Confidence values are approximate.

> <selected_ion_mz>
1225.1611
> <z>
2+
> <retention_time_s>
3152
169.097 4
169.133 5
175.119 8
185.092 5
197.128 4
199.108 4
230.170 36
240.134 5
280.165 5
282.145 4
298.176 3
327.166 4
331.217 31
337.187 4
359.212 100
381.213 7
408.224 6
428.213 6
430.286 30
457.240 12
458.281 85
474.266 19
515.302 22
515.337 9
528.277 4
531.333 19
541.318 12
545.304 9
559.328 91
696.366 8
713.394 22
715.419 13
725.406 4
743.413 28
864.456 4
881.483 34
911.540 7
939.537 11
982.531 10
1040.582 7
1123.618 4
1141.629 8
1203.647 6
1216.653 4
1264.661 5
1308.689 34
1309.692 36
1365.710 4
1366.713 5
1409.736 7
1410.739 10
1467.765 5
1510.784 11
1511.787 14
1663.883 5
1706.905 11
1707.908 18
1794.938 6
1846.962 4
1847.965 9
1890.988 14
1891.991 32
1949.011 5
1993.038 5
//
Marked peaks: {"175.12": "y1", "474.27": "y4", "545.30": "y5", "713.39": "y7", "881.48": "y9", "982.53": "y10", "1308.69": "y13", "1409.74": "y14", "1510.78": "y15", "1706.91": "y17", "1890.99": "y19", "359.21": "b1", "458.28": "b2", "559.33": "b3", "743.41": "b5", "939.54": "b7", "1040.58": "b8", "1141.63": "b9", "457.24": "y4-17", "528.28": "y5-17", "696.37": "y7-17", "864.46": "y9-17", "541.32": "b3-18", "725.41": "b5-18", "1123.62": "b9-18", "331.22": "a1", "430.29": "a2", "531.33": "a3", "715.42": "a5", "911.54": "a7", "1216.65": "prec-17(2+)", "169.10": "int(PA)", "169.13": "int(PV-28)", "185.09": "int(PS)", "197.13": "int(PV)", "199.11": "int(TP)", "240.13": "int(APA)", "280.17": "int(VTP-18)", "282.15": "int(PSP)", "298.18": "int(VTP)", "327.17": "int(PTQ)", "337.19": "int(PAPA)", "381.21": "int(PSPV)", "408.22": "int(PAPAA)", "428.21": "int(TPTQ)", "230.17": "intact tag", "1309.69": "y13 13C", "1410.74": "y14 13C", "1511.79": "y15 13C", "1707.91": "y17 13C", "1891.99": "y19 13C"}
Leading candidate: [+229.1629]-EVTPSPVTTPTQTPAPAAPTTR
Assignment confidence: firm, 99%
PTMs: a TMT 6/10/11-plex tag on the N-terminus; Elemental formula: C104[13C]4H178N27[15N]O36; Error: +0.5 ppm; Cleavages seen: 13 of 21; Species: Drosophila melanogaster

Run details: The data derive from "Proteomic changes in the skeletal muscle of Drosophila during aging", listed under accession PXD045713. The sample under study is from Drosophila melanogaster. Sample conditions: run type: fraction series; strain: w1118; material: thorax (skeletal muscle), male; mixed conditions: age 1 week and 8 weeks; fraction: 7. Protease used: trypsin. Instrument and fragmentation method: Orbitrap Fusion, HCD.